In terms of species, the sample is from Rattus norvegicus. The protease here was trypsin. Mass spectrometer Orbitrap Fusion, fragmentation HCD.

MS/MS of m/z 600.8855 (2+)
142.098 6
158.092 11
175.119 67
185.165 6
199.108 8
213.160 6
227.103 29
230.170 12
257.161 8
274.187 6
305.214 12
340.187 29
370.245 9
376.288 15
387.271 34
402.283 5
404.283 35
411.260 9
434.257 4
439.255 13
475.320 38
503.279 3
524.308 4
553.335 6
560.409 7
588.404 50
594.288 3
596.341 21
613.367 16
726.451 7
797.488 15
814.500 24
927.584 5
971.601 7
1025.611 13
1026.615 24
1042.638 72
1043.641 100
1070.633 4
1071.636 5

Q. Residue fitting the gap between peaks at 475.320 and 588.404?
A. The spacing of 113.084 matches leucine or isoleucine (L/I), whose residue mass is 113.084.

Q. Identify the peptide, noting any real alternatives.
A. [+304.2071]-VALPELVR (prob. 0.99)

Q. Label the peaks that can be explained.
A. 158.09 (y1-NH3+); 175.12 (y1+); 185.17 (int. LV-CO); 199.11 (int. PE-CO); 213.16 (int. LV); 227.10 (int. PE); 257.16 (y2-NH3+); 274.19 (y2+); 305.21 (intact tag); 340.19 (int. LPE); 370.25 (y3-NH3+); 376.29 (a1+); 387.27 (y3+); 404.28 (b1+); 439.26 (int. PELV); 475.32 (b2+); 560.41 (a3+); 588.40 (b3+); 596.34 (y5-NH3+); 613.37 (y5+); 726.45 (y6+); 797.49 (y7+); 814.50 (b5+); 927.58 (b6+)

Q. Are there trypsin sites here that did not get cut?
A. None present.